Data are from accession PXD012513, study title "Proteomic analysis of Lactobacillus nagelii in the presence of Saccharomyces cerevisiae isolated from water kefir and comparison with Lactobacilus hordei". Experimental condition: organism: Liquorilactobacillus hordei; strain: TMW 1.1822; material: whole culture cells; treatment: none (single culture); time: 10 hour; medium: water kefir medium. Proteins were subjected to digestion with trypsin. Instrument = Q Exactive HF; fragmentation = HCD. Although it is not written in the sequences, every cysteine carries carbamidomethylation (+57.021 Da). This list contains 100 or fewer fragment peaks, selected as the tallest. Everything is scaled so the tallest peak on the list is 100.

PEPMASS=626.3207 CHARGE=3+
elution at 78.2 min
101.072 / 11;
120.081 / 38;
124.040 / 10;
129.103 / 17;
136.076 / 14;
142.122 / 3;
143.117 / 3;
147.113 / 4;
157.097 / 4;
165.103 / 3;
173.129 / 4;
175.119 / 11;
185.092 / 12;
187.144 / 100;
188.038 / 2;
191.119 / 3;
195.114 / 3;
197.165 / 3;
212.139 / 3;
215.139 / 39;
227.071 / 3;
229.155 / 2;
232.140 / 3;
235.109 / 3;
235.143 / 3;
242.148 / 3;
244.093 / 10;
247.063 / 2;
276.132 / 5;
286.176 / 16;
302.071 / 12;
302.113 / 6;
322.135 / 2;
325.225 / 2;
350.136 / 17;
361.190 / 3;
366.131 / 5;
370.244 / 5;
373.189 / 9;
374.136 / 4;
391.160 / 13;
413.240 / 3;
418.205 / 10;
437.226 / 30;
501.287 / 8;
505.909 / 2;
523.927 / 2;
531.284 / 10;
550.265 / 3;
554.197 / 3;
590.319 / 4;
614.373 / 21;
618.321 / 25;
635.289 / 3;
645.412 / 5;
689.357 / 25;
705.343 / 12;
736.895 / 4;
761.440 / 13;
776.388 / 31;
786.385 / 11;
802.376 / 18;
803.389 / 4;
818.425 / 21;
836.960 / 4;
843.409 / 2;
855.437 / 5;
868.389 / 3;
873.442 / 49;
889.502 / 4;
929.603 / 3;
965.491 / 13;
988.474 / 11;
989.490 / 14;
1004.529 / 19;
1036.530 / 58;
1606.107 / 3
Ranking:
1. KIQMIFQDPSASLNER (confidence 0.90)
Chemical formula: C81H133N23O26S; Theoretical neutral mass: 1875.9513 Da; Mass error: -5.9 ppm; Bonds covered: 12 of 15; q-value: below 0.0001
Labelled peaks: 101.072 [imm. Q], 120.081 [imm. F], 175.119 [y1], 370.244 [b3], 373.189 [int IQM], 391.160 [int FQD], 418.205 [y3], 437.226 [y8++], 501.287 [b4], 531.284 [y4], 550.265 [y10-NH3++], 614.373 [b5], 618.321 [y5], 689.357 [y6], 761.440 [b6], 776.388 [y7], 843.409 [b15-NH3++], 855.437 [y8-H2O], 873.442 [y8], 889.502 [b7], 988.474 [y9], 1004.529 [b8]
Likely also present: TIAFLDNTVEK (2+, m/z 625.83): 147.113 [y1], 215.139 [b2], 286.176 [b3], 590.319 [y5], 705.343 [y6], 818.425 [y7], 965.491 [y8], 1036.530 [y9]